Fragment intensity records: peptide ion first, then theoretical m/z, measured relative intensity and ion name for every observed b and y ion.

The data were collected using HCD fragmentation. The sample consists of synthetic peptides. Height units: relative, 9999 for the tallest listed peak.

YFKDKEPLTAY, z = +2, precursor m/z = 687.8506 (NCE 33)
```
182.08=9999 "y1",
253.12=5971 "y2",
311.14=2536 "b2",
354.17=1642 "y3",
406.20=448 "b6++",
439.23=597 "b3",
454.73=1493 "b7++",
467.25=298 "y4",
511.27=1194 "b8++",
532.78=3283 "y9++",
554.26=2090 "b4",
561.80=1791 "b9++",
564.30=4626 "y5",
597.31=2837 "b10++",
606.32=1343 "y10++",
682.36=1045 "b5",
811.40=4179 "b6",
821.44=1045 "y7",
908.45=448 "b7",
936.47=2536 "y8",
1021.54=2536 "b8",
1064.56=4179 "y9",
1122.58=1343 "b9",
1193.62=746 "b10",
1211.63=448 "y10"
```

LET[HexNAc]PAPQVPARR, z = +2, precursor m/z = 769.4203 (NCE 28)
```
175.12=1600 "y1",
243.13=700 "b2",
412.25=500 "y7++",
496.29=1899 "y9++",
499.31=400 "y4",
648.36=9999 "y10++",
823.49=600 "y7",
991.58=1100 "y9",
1363.72=500 "b11"
```

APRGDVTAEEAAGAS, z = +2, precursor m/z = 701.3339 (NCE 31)
```
106.05=400 "y1",
177.09=900 "y2",
234.11=500 "y3",
305.15=800 "y4",
376.18=300 "y5",
384.70=600 "b8++",
449.22=3100 "b9++",
497.25=600 "b5",
513.75=9999 "b10++",
549.26=5600 "b11++",
584.78=1100 "b12++",
596.32=900 "b6",
613.29=1200 "b13++",
697.36=1500 "b7",
768.40=1999 "b8",
897.44=2199 "b9",
1026.49=2800 "b10",
1097.52=2199 "b11",
1168.56=1800 "b12",
1225.58=1100 "b13"
```

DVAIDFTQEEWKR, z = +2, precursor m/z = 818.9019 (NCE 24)
```
175.12=1666 "y1",
215.10=3332 "b2",
286.14=9999 "b3",
399.22=1666 "b4",
514.25=1666 "b5",
619.79=3332 "y9++",
676.34=6664 "y10++",
711.85=9999 "y11++",
747.38=1666 "y5",
761.39=3332 "y12++",
875.44=1666 "y6",
976.48=3332 "y7",
1123.55=5000 "y8",
1238.58=9999 "y9",
1351.66=3332 "y10"
```

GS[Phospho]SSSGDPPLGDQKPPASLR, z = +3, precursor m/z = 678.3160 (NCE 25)
```
320.69=200 "y6++",
448.77=300 "y8++",
534.79=400 "y10++",
543.32=100 "y5",
639.86=400 "y12++",
640.38=1100 "y6",
658.17=200 "b7",
688.39=9999 "y13++",
745.90=600 "y14++",
774.41=1800 "y15++",
817.93=1800 "y16++",
861.44=1200 "y17++",
904.96=200 "y18++"
```

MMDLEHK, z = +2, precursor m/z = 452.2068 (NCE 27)
```
147.11=1400 "y1",
263.09=1200 "b2",
284.17=2800 "y2",
321.17=100 "y5++",
378.12=900 "b3",
386.69=1300 "y6++",
413.21=700 "y3",
526.30=1899 "y4",
641.33=9999 "y5",
757.30=200 "b6",
772.37=7997 "y6"
```

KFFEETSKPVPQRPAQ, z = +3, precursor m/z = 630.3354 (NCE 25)
```
348.69=4443 "y6++",
446.75=2221 "y8++",
597.31=4443 "b10++",
696.38=9999 "y6",
807.42=4443 "y14++",
869.40=1111 "b7",
880.95=5556 "y15++",
892.50=3332 "y8",
997.50=2221 "b8"
```

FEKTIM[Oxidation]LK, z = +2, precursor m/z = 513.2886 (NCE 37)
```
147.11=4799 "y1",
260.20=3401 "y2",
277.12=3701 "b2",
375.23=2600 "y6++",
383.69=200 "b6++",
405.21=600 "b3",
407.23=5698 "y3",
439.75=600 "y7++",
506.26=1300 "b4",
520.32=3701 "y4",
619.34=700 "b5",
621.36=9999 "y5",
749.46=6601 "y6",
766.38=300 "b6",
878.50=1400 "y7"
```

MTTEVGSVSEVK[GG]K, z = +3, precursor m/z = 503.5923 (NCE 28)
```
147.11=1100 "y1",
233.10=1400 "b2",
352.70=1800 "y5++",
389.25=2199 "y2",
402.23=600 "y6++",
445.75=300 "y7++",
463.19=800 "b4",
488.32=2900 "y3",
523.80=800 "y9++",
562.25=700 "b5",
588.32=400 "y10++",
617.36=2600 "y4",
619.28=500 "b6",
638.84=1000 "y11++",
689.36=700 "y12++",
704.39=9999 "y5",
706.31=1200 "b7",
803.46=1200 "y6",
890.49=800 "y7",
947.52=2199 "y8",
1046.58=1000 "y9"
```

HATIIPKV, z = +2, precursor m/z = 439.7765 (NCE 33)
```
118.09=400 "y1",
209.10=8900 "b2",
246.18=2900 "y2",
310.15=4599 "b3",
343.23=7499 "y3",
381.24=300 "b7++",
423.24=9999 "b4",
456.32=600 "y4",
536.32=8998 "b5",
633.37=200 "b6",
670.45=400 "y6",
741.49=400 "y7"
```